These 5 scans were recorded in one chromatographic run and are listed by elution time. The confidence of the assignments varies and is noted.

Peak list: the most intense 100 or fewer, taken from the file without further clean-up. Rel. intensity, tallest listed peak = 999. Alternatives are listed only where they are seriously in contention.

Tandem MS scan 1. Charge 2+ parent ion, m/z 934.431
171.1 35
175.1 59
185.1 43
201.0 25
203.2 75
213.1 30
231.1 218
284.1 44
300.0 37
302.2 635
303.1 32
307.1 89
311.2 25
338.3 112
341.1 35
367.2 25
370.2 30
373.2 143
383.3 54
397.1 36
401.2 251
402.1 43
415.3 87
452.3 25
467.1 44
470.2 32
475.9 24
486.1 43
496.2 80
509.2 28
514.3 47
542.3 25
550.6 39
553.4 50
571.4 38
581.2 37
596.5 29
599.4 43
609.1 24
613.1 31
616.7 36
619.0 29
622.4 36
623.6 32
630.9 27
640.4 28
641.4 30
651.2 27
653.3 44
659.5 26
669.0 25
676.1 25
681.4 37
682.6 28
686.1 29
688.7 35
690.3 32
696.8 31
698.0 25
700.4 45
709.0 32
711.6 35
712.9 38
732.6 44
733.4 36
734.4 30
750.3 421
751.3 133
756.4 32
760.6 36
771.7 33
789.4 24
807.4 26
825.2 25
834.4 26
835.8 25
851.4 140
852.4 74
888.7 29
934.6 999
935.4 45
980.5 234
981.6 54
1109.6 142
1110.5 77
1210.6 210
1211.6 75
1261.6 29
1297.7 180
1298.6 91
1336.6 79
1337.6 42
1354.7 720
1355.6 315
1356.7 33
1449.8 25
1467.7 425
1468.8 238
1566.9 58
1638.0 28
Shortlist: {"TEAVLGSTEQ[+0.9840]TPGEEYR": "99%"}
Matched peaks: 175.1 y1; 203.2 a2; 213.1 b2-H2O; 231.1 b2; 284.1 b3-H2O; 302.2 b3; 338.3 y2; 373.2 a4; 383.3 b4-H2O; 401.2 b4; 402.1 b4 isotope; 496.2 b5-H2O; 514.3 b5; 553.4 b6-H2O; 571.4 b6; 596.5 y4; 640.4 b7-H2O; 653.3 y5; 750.3 y6; 751.3 y6 isotope; 834.4 y7-NH3; 851.4 y7; 852.4 y7 isotope; 980.5 y8; 981.6 y8 isotope; 1109.6 y9; 1110.5 y9 isotope; 1210.6 y10; 1211.6 y10 isotope; 1297.7 y11; 1298.6 y11 isotope; 1336.6 y12-H2O; 1354.7 y12; 1355.6 y12 isotope; 1449.8 y13-H2O; 1467.7 y13; 1468.8 y13 isotope; 1566.9 y14; 1638.0 y15

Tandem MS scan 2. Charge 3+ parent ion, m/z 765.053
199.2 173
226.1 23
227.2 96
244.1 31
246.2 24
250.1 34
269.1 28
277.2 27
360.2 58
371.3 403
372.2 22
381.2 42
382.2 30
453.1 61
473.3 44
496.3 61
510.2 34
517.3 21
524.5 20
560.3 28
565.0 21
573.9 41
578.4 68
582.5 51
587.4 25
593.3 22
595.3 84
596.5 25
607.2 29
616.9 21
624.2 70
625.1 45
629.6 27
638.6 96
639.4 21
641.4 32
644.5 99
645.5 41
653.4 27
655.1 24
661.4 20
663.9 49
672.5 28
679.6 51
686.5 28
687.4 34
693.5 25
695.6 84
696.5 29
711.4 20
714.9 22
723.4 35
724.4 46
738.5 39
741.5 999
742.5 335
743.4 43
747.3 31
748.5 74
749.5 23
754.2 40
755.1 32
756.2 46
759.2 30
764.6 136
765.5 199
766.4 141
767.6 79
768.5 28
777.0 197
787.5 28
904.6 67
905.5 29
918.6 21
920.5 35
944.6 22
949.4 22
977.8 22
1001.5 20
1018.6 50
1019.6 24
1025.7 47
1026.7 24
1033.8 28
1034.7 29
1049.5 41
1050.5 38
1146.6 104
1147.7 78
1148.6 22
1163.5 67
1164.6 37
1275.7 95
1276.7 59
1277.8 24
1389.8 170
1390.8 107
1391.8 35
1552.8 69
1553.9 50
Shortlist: unknown

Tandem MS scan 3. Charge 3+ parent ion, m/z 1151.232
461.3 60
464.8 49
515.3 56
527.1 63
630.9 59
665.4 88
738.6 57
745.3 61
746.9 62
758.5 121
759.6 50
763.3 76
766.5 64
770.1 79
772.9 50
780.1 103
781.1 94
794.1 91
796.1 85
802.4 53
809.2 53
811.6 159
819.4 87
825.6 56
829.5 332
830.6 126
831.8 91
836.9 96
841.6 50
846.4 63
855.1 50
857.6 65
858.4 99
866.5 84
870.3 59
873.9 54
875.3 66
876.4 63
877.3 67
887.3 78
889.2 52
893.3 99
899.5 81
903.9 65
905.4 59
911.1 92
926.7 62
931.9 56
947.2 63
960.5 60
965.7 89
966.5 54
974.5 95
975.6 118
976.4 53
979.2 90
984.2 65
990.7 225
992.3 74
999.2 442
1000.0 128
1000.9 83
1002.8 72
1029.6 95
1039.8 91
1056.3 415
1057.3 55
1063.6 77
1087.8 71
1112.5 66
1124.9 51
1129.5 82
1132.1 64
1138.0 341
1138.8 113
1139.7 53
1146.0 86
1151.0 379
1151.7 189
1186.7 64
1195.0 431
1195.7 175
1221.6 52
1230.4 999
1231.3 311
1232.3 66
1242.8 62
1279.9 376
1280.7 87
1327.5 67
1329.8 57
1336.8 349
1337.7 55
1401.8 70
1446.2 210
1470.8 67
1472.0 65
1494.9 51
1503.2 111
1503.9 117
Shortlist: {"SSGNTDSMLVANYNPQNSEISIVTVPRDTN[+0.9840]VK": "55%", "SSGNTDSMLVANYNPQNSEISIVTVPRDTNVK as its M+1 isotope": "15%", "SSGNTDSMLVANYN[+0.9840]PQNSEISIVTVPRDTNVK": "10%", "SSGNTDSMLVANYNPQN[+0.9840]SEISIVTVPRDTNVK": "5%"}
The 1 Da shift has two readings: isotope or deamidation.
Matched peaks (first sequence): 665.4 y12++; 780.1 b8; 875.3 b9-H2O; 893.3 b9; 992.3 b10; 999.2 y18++; 1056.3 y19++; 1129.5 y10; 1138.0 y20++; 1195.0 y21++; 1230.4 y22++; 1242.8 y11; 1279.9 y23++; 1329.8 y12; 1336.8 y24++; 1503.2 y27++

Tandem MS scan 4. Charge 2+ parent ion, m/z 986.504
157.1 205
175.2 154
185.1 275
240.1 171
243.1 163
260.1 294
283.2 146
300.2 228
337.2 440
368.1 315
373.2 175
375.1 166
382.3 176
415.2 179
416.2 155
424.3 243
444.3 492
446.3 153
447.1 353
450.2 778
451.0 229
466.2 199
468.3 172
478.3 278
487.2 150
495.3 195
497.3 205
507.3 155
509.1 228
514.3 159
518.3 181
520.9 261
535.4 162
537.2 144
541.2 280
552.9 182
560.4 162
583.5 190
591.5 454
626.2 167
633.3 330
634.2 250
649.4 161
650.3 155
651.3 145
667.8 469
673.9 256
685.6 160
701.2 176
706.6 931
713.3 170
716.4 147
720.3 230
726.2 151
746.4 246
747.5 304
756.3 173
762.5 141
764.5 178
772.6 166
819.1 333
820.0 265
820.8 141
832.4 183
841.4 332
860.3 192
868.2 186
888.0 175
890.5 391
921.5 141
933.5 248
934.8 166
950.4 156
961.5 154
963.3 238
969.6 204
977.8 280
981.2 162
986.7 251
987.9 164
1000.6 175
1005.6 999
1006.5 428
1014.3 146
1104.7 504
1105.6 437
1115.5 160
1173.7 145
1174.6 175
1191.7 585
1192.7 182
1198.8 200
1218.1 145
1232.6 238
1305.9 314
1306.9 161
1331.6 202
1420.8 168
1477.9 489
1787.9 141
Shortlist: {"LAD[-18.0106]VNGDNSVDAIDFALIK": "40%"}
Matched peaks: 157.1 a2; 185.1 b2; 243.1 y2-NH3; 260.1 y2; 373.2 y3; 444.3 y4; 478.3 b5-NH3; 495.3 b5; 535.4 b6-NH3; 552.9 y10++; 591.5 y5; 649.4 b7-H2O; 706.6 y6; 764.5 b8-NH3; 890.5 y8; 950.4 b10-NH3; 977.8 precursor-H2O++; 1005.6 y9; 1006.5 y9 isotope; 1104.7 y10; 1105.6 y10 isotope; 1173.7 y11-H2O; 1191.7 y11; 1192.7 y11 isotope; 1305.9 y12; 1306.9 y12 isotope; 1420.8 y13; 1477.9 y14; 1787.9 y17

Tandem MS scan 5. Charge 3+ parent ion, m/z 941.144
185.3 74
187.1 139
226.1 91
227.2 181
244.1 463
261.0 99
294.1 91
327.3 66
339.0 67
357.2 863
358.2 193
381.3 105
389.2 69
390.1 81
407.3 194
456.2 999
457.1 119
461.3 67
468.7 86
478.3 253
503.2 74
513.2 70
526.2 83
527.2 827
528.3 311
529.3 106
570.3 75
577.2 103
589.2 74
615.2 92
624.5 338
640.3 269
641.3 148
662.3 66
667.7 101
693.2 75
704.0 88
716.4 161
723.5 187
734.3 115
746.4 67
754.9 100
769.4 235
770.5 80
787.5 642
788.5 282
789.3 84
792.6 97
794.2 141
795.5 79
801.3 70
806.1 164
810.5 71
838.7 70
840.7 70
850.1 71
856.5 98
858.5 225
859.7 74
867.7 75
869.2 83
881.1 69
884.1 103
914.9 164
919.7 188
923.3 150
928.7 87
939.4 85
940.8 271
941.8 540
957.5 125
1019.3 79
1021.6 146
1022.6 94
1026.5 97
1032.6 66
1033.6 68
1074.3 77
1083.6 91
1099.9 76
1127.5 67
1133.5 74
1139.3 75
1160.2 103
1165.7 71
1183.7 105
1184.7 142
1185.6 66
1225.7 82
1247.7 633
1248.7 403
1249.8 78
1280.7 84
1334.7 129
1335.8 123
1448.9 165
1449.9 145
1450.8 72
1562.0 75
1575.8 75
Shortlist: {"[+27.9949]-GSALVALESTSTDINSPEYAPIVALM[+15.9949]K": "90%"}
Matched peaks: 226.1 b3-H2O; 244.1 b3; 294.1 y2; 357.2 b4; 358.2 b4 isotope; 389.2 y3-H2O; 407.3 y3; 456.2 b5; 457.1 b5 isotope; 461.3 y4-NH3; 478.3 y4; 527.2 b6; 528.3 b6 isotope; 577.2 y5; 624.5 y11++; 640.3 b7; 641.3 b7 isotope; 769.4 b8; 787.5 y7; 788.5 y7 isotope; 856.5 b9; 858.5 y8; 859.7 y8 isotope; 957.5 b10; 1021.6 y9; 1022.6 y9 isotope; 1026.5 b11-H2O; 1133.5 y10-NH3; 1183.7 y22++; 1247.7 y11; 1248.7 y11 isotope; 1280.7 y24-H2O++; 1334.7 y12; 1335.8 y12 isotope; 1448.9 y13; 1449.9 y13 isotope; 1562.0 y14

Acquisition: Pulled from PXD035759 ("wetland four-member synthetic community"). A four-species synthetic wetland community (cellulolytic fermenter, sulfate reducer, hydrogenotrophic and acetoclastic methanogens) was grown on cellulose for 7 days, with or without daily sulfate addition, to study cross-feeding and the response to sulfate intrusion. enzyme=trypsin. For these measurements the instrument was LTQ Orbitrap Elite and fragmentation was done by HCD. Low-resolution MS/MS; allow 0.5 m/z on fragment masses.